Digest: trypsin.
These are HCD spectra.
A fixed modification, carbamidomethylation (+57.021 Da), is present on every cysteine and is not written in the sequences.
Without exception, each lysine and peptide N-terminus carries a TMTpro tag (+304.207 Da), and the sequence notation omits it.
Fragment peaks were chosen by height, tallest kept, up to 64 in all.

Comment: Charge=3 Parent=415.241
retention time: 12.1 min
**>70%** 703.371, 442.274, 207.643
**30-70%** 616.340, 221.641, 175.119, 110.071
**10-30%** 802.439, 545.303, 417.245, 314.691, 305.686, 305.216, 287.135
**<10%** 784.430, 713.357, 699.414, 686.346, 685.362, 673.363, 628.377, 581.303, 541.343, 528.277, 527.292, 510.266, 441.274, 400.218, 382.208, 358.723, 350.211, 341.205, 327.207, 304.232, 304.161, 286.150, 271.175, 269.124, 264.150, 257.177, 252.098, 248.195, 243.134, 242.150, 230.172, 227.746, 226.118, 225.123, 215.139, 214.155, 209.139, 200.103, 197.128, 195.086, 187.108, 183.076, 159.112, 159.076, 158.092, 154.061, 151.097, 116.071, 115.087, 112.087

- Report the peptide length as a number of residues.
  The peptide has 8 residues.

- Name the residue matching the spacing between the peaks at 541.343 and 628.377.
  The step is 87.034; serine (S) has residue mass 87.032 and matches it.

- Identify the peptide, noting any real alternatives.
  HVSAQLER
Conf.: 99%
Other candidates: n/a

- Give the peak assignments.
  imm. H 110.071, imm. R-NH3 112.087, y1-NH3 158.092, internal SA 159.076, internal VS-CO 159.112, y1 175.119, internal VS 187.108, internal AQ 200.103, internal QL-CO 214.155, internal LE-CO 215.139, b1 2+ 221.641, internal LE-H2O 225.123, internal QL 242.150, internal LE 243.134, y4-H2O 2+ 264.150, b2 2+ 271.175, y2-H2O 286.150, y2-NH3 287.135, y2 304.161, whole tag 305.216, b3-H2O 2+ 305.686, b3 2+ 314.691, b4-H2O 2+ 341.205, b4 2+ 350.211, y3-NH3 400.218, y3 417.245, b1 442.274, y4-H2O 527.292, y4-NH3 528.277, b2 541.343, y4 545.303, y5 616.340, b3 628.377, y6-H2O 685.362, y6-NH3 686.346, b4 699.414, y6 703.371, y7-H2O 784.430, y7 802.439

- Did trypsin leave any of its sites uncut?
  No missed cleavages.

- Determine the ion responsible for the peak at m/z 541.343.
  You are looking at b2 at m/z 541.343, which corresponds to the first 2 residues (HV), charge 1+.